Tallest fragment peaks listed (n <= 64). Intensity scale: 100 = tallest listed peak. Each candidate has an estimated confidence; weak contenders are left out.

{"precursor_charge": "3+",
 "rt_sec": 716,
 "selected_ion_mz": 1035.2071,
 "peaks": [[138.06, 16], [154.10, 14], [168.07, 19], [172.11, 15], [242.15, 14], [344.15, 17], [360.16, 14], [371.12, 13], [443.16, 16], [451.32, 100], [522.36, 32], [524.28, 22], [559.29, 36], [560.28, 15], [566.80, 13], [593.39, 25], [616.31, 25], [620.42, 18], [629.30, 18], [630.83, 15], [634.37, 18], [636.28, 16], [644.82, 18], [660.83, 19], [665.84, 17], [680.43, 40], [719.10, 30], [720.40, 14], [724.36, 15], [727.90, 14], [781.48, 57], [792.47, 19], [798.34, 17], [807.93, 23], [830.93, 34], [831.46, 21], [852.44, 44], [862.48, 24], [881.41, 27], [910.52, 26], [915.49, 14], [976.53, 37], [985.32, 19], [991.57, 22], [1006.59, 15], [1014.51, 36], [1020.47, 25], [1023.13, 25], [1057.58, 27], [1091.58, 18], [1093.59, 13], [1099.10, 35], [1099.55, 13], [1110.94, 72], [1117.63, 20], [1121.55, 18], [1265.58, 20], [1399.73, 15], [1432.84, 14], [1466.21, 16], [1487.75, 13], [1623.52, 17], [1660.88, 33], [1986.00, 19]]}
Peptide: unknown

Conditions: Sample organism: Homo sapiens. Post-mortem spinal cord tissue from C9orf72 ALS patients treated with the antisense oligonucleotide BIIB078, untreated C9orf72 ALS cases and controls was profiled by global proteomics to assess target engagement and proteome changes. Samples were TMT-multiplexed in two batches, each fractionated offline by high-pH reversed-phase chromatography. Sample details: run type: fraction series; material: spinal cord tissue; extract: high-pH reversed-phase peptide fraction; fraction: 62. The protease here was trypsin. Fragmentation was carried out by HCD, with Orbitrap Astral as the instrument.